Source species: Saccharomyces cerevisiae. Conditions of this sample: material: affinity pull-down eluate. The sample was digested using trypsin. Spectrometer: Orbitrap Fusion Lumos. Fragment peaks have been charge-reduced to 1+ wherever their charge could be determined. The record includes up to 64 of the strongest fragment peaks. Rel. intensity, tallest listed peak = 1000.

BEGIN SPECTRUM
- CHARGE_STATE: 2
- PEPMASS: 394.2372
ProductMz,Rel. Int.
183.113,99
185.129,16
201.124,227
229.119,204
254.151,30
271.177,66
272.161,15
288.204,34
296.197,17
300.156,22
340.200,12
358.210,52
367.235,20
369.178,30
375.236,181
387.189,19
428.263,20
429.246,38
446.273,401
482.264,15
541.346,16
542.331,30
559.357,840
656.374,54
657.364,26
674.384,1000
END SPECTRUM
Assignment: IDLASIR
Conf.: 0.99
Elemental formula: C34H62N10O11 | Theoretical neutral mass: 786.4600 Da | Error: -0.1 ppm | Bonds covered: 5 of 6 | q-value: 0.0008 | Measured neutral mass: 786.460 Da
Peak annotations: 288.20 y2+, 375.24 y3+, 446.27 y4+, 559.36 y5+, 674.38 y6+, 229.12 b2+, 271.18 y2-NH3+, 358.21 y3-NH3+, 428.26 y4-H2O+, 429.25 y4-NH3+, 541.35 y5-H2O+, 542.33 y5-NH3+, 656.37 y6-H2O+, 657.36 y6-NH3+, 482.26 b5-H2O+, 201.12 a2+, 185.13 int. LA, 254.15 int. LAS-H2O, 272.16 int. LAS, 300.16 int. DLA, 387.19 int. DLAS